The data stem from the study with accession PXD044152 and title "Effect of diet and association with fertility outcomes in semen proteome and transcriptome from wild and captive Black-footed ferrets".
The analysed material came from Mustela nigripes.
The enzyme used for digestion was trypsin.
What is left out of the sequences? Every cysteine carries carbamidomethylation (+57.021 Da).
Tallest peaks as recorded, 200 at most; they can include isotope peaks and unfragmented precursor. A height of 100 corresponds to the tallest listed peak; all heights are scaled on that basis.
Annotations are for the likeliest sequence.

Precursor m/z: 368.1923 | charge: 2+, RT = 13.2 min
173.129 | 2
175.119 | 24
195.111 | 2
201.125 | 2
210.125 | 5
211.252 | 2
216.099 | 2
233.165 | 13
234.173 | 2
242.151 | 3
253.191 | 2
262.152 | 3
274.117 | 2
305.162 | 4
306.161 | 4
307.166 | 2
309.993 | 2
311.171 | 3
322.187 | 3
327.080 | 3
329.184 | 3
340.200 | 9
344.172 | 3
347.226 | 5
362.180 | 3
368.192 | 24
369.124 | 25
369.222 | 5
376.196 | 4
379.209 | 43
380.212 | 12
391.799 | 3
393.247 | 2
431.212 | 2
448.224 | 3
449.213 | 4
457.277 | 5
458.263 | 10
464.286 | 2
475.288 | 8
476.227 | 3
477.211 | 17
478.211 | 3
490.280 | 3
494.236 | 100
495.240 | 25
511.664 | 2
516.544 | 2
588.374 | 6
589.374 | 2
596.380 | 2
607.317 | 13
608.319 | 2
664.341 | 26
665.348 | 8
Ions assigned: 175.12 = y1 +R; 322.19 = y2 +F; 379.21 = y3 +G; 494.24 = y4 +N[+0.9840]; 607.32 = y5 +L; 664.34 = y6 +G; 242.15 = b3 +AGL; 305.16 = y2-NH3; 362.18 = y3-NH3; 476.23 = y4-H2O; 477.21 = y4-NH3; 368.19 = parent^2; 380.21 = y3 isotope; 478.21 = y4-NH3 isotope; 495.24 = y4 isotope; 608.32 = y5 isotope; 665.35 = y6 isotope
Candidates, best first:
1. AGLN[+0.9840]GFR (confidence 99%)
Theoretical neutral mass: 734.3711 Da | Explained intensity: 66% | Precursor neutral mass: 734.370 Da | Order not fixed by the main ion series: none